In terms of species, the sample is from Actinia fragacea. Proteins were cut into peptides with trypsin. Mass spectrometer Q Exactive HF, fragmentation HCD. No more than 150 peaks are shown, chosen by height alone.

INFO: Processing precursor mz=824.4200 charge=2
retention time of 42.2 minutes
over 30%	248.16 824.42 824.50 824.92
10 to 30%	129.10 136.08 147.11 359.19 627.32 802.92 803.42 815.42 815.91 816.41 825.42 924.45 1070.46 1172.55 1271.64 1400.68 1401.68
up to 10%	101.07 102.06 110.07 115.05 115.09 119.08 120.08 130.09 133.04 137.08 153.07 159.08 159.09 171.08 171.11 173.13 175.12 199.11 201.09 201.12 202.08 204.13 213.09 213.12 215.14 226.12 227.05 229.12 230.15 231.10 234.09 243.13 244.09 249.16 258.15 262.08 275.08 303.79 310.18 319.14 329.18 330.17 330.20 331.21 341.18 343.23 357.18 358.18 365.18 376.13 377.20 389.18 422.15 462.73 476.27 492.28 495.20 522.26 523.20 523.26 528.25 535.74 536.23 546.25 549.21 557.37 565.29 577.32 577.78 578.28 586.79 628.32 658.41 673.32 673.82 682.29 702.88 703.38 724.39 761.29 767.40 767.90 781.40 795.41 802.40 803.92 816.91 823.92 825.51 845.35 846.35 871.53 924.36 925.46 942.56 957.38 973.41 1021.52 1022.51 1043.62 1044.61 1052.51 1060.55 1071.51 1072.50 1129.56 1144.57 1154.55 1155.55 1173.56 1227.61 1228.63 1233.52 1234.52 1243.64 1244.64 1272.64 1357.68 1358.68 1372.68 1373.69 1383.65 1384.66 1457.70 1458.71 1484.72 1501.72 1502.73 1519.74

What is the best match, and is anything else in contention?
(+43.01)-AEINRPAEFTVETK
Match probability: 0.90

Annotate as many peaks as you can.
parent++ = 824.42, parent++ iso1 = 824.92, y2+ = 248.16, parent++ iso2 = 825.42, b12+ = 1400.68, y1-H2O+ = 129.10, parent-NH3++ = 815.91, y1+ = 147.11, y3-H2O+ = 359.19, b8+ = 924.45, b10+ = 1172.55, parent-NH3++ iso1 = 816.41, b11+ = 1271.64, b12+ iso1 = 1401.68, parent-H2O++ = 815.42, b5+ = 627.32, y1-NH3+ = 130.09, imm(F) = 120.08, y3+ = 377.20, a11+ = 1243.64, b2+ = 244.09, b10-H2O+ = 1154.55, b11+ iso1 = 1272.64, y2-H2O+ = 230.15, y9+ = 1021.52, b9+ = 1071.51, b12-NH3+ = 1383.65, b10+ iso1 = 1173.56, a12+ = 1372.68, internal TV-CO = 173.13, b8+ iso1 = 925.46, b13+ = 1501.72, imm(E) = 102.06, internal TV = 201.12, b3+ = 357.18, b1+ = 115.05, b13+ iso1 = 1502.73, b10-H2O++ = 577.78, internal ET-H2O = 213.09, b10-H2O+ iso1 = 1155.55, internal VE = 229.12, y5+ = 577.32, y13++ = 767.40, b10++ = 586.79, y12++ iso1 = 703.38, y6+ = 724.39, y4+ = 476.27, y12++ = 702.88, parent-NH3++ iso2 = 816.91, a11+ iso1 = 1244.64, a3+ = 329.18, a10+ = 1144.57, y2+ iso1 = 249.16, internal TVE = 330.17, b12-NH3+ iso1 = 1384.66, y9+ iso1 = 1022.51, b10-H2O++ iso1 = 578.28, b5+ iso1 = 628.32, internal ET = 231.10, internal EI = 243.13, y13++ iso1 = 767.90, b7+ = 795.41, b3+ iso1 = 358.18, internal EI-CO = 215.14, internal AE = 201.09, b8++ = 462.73

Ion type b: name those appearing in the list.
b1, b2, b3, b5, b7, b8, b9, b10, b11, b12 and b13.

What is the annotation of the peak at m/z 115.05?
The ion b1+ gives the peak at m/z 115.05; it corresponds to the first residue (A), charge 1+.

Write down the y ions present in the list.
y1, y2, y3, y4, y5, y6, y9, y12 and y13.